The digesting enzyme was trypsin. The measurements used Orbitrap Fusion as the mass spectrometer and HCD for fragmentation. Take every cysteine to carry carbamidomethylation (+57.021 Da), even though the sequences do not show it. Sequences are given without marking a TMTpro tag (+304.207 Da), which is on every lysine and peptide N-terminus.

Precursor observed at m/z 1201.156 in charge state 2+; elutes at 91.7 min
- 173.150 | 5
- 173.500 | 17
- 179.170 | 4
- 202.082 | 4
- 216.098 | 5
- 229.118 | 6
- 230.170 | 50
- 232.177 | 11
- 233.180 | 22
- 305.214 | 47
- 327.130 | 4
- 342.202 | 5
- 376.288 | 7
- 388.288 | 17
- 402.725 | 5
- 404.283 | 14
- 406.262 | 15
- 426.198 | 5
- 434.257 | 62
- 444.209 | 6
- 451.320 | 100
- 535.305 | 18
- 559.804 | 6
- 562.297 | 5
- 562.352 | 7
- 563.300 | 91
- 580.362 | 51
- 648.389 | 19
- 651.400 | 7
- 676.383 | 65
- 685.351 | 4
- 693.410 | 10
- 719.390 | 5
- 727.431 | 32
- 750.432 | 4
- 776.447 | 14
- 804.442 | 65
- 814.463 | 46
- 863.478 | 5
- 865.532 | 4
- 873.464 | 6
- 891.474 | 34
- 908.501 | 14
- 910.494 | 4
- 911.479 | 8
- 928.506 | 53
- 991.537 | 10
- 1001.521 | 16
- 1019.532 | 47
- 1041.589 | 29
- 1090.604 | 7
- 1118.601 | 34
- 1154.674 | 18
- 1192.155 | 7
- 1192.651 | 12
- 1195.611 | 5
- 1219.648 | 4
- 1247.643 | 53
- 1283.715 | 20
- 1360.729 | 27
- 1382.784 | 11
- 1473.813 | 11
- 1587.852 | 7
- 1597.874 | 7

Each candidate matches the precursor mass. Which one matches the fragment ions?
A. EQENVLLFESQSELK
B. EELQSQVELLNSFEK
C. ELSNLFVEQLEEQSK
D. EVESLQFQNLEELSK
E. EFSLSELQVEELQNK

B, i.e. EELQSQVELLNSFEK. Count of matched b and y ions: 2 for A, 22 for B, 2 for C, 2 for D and 3 for E.

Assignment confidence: 0.99
Annotated peaks: 202.08 -> internal NS; 216.10 -> internal QS; 229.12 -> internal VE; 305.21 -> intact tag; 342.20 -> internal VEL; 406.26 -> a1; 434.26 -> b1; 444.21 -> internal SQVE; 451.32 -> y1; 535.31 -> a2; 562.35 -> y2-H2O; 563.30 -> b2; 580.36 -> y2; 648.39 -> a3; 676.38 -> b3; 727.43 -> y3; 776.45 -> a4; 804.44 -> b4; 814.46 -> y4; 863.48 -> y12++; 873.46 -> b5-H2O; 891.47 -> b5; 910.49 -> y5-H2O; 911.48 -> y5-NH3; 928.51 -> y5; 991.54 -> a6; 1001.52 -> b6-H2O; 1019.53 -> b6; 1041.59 -> y6; 1090.60 -> a7; 1118.60 -> b7; 1154.67 -> y7; 1192.16 -> precursor-H2O++; 1192.65 -> precursor-NH3++; 1219.65 -> a8; 1247.64 -> b8; 1283.72 -> y8; 1360.73 -> b9; 1382.78 -> y9; 1473.81 -> b10; 1587.85 -> b11; 1597.87 -> y11